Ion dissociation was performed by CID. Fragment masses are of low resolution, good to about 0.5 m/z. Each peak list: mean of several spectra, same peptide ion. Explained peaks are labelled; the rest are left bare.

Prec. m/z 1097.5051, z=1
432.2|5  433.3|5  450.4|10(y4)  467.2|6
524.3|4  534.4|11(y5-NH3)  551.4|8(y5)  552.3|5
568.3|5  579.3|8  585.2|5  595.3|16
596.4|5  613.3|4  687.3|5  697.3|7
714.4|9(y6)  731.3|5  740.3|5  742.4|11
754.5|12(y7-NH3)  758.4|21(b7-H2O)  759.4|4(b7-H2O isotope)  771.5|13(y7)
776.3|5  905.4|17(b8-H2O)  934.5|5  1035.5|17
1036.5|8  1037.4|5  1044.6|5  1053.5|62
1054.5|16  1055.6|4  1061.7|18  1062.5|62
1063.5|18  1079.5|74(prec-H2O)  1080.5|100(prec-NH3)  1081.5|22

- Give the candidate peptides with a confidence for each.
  {"YYGYTGAFR": 0.99}